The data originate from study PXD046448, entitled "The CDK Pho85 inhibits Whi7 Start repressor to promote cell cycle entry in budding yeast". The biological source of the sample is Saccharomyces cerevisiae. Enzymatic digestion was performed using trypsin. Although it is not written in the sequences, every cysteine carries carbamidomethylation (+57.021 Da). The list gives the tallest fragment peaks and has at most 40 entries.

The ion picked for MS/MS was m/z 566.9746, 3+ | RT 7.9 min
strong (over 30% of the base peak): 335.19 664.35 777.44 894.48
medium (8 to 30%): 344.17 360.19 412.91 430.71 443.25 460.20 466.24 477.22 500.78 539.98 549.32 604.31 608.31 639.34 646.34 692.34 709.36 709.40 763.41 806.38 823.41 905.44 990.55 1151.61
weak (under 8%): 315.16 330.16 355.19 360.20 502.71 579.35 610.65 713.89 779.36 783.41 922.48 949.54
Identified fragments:
  330.16 int. LDT
  335.19 y3
  355.19 b6 2+
  443.25 int. LDTI
  466.24 int. HLTN
  477.22 b4-H2O
  549.32 y5
  608.31 b5
  646.34 y6-H2O
  664.35 y6
  692.34 b6-NH3
  709.36 b6
  777.44 y7
  806.38 b7-NH3
  823.41 b7
  894.48 a8
  905.44 b8-NH3
  922.48 b8
  990.55 y9
What it could be:
* NDKHLTNVLDTISTK	0.99
Molecular formula: C72H123N21O26
Theoretical neutral mass: 1697.8948 Da
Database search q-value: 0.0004
Protein: Regulatory protein SWI6 (SWI6, P09959)
Location: 733-747
Neutral mass: 1697.902 Da